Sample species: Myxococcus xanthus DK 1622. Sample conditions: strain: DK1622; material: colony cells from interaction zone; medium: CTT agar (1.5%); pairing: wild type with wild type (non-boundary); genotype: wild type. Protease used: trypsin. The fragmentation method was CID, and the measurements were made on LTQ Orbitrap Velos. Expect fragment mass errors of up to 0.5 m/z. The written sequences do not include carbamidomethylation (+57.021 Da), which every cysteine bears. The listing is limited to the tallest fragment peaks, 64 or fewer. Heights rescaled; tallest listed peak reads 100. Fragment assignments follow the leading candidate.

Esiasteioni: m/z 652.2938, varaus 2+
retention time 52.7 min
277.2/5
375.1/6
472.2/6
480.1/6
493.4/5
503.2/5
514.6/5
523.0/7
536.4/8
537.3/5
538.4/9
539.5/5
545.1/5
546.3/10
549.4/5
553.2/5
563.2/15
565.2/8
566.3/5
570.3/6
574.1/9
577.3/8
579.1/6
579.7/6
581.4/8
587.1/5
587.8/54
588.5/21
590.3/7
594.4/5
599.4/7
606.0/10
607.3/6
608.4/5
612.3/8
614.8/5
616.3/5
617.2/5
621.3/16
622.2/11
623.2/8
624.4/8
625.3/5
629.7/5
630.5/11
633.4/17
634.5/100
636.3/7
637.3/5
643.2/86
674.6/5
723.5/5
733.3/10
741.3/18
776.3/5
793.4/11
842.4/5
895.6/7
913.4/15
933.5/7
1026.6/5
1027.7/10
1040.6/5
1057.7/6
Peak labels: y(3) +SNG at 277.2, y(6) +TAN at 563.2, y(8) +TE at 793.4, b(5) at 612.3, b(6) +E at 741.3, b(7) +T at 842.4, b(8) +A at 913.4, y(6)-NH3 at 546.3, y(8)-NH3 at 776.3, b(4)-H2O at 493.4, b(5)-H2O at 594.4, precursor-H2O++ at 643.2
Sequence: FVTYTETANSNG
Probability: 99%
Other possibilities: none
Chemical formula: C56H82N14O22; Share of listed intensity explained: 27%; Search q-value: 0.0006; Source protein: Aminotransferase, class V (MXAN_5155, Q1D215); Position in protein: 230-241; Cleavage: one end was not made by the enzyme; Order not shown by the fragments: F1-Y4, S10-G12